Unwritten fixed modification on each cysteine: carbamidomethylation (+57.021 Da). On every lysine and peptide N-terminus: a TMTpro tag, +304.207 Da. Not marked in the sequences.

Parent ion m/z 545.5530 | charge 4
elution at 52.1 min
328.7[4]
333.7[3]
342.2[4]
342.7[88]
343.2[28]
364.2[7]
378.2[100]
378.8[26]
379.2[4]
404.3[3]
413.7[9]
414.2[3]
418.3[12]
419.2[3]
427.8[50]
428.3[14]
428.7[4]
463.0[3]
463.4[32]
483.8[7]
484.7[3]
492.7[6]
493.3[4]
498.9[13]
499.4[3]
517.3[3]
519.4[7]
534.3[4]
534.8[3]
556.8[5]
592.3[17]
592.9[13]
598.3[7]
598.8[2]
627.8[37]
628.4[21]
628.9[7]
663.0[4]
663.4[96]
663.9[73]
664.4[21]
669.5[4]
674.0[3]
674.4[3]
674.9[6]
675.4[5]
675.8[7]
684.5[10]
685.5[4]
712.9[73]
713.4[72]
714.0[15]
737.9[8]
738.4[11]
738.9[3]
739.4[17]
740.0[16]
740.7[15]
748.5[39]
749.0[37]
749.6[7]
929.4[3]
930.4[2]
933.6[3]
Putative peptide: IEHAVAAAQPVRDEAAAR (confident, 99%)
Modified residues: only the fixed ones; Elemental formula: C87[13C]7H156N28[15N]2O29; Calculated monoisotopic mass: 2178.1830 Da; Precursor mass error: -0.1 ppm; Explained intensity: 55%; Backbone bonds with an ion: 9 of 17; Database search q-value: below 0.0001; Source protein: Cys-tRNA(Pro) deacylase YbaK (KY5_4088c, A0A291QC71); Protein positions: 107-124; Taxon: Streptomyces formicae; Measured neutral mass: 2178.183 Da; Residues whose order the peaks leave open: E2-H3, P10-D13, E14-R18
Identified fragments: 378.2 = b4^2+, 663.4 = y13^2+, 342.7 = b3^2+, 712.9 = y14^2+, 427.8 = b5^2+, 748.5 = y15^2+, 627.8 = y12^2+, 463.4 = b6^2+, 739.4 = y15-18^2+, 592.3 = y11^2+, 498.9 = b7^2+, 418.3 = b1, 684.5 = b3, 519.4 = a2, 492.7 = y9^2+, 556.8 = y10^2+, 685.5 = b3 13C, 517.3 = y5, 419.2 = b1 13C

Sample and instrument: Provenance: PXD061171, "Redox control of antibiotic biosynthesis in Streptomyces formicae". Species of origin: Streptomyces formicae. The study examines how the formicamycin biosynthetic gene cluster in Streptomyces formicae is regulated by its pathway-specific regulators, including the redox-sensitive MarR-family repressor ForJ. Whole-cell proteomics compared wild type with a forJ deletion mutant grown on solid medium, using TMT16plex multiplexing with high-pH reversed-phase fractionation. Sample details: material: whole-cell biomass; medium: SFM agar; time: 5 days growth. The protease used was trypsin. Instrument: Orbitrap Eclipse; fragmentation: CID. Fragment masses are of low resolution, good to about 0.5 m/z.